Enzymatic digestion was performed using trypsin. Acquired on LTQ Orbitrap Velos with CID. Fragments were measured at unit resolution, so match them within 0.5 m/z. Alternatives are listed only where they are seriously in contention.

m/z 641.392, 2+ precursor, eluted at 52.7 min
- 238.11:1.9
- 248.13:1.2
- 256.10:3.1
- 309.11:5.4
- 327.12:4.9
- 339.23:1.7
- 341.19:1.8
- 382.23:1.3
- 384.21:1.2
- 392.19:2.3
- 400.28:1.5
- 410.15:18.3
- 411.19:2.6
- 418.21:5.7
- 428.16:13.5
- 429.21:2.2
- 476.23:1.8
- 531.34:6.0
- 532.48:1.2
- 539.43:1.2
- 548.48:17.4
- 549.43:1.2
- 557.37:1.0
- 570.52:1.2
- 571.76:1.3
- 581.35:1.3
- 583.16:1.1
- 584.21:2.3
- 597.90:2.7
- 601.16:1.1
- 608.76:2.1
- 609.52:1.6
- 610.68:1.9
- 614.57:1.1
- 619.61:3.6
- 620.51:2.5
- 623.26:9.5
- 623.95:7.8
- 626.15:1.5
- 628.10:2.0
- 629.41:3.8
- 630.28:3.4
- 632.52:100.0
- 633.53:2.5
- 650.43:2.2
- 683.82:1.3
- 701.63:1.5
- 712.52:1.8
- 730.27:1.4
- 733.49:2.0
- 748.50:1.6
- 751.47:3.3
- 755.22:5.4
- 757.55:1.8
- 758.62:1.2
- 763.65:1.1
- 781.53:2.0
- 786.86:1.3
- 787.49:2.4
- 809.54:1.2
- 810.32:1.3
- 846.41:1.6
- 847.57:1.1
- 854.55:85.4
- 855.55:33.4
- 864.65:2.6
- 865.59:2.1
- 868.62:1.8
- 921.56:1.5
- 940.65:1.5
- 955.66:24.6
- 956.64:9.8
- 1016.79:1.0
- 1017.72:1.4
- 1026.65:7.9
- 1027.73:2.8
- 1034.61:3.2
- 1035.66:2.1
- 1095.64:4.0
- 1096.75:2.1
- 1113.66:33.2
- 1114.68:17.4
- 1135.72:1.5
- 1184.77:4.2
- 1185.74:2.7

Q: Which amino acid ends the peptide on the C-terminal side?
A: Lysine (K).

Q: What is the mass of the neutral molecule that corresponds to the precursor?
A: Applying (m/z − 1.00728) × 2 yields 1280.769 Da.

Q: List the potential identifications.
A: PASATPLLLGITK
Posterior probability: 99%

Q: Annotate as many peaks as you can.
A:
256.10 b3
309.11 b4-18
327.12 b4
410.15 b5-18
418.21 y4
428.16 b5
429.21 b5 iso1
531.34 y5
532.48 y5 iso1
548.48 y11-18(2+)
632.52 p-18(2+)
733.49 b8-18
751.47 b8
854.55 y8
855.55 y8 iso1
864.65 b9
955.66 y9
956.64 y9 iso1
1026.65 y10
1027.73 y10 iso1
1034.61 b11
1035.66 b11 iso1
1095.64 y11-18
1096.75 y11-18 iso1
1113.66 y11
1114.68 y11 iso1
1184.77 y12
1185.74 y12 iso1

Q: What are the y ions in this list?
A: y4, y5, y8, y9, y10, y11 and y12.

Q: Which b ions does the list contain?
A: b3, b4, b5, b8, b9 and b11.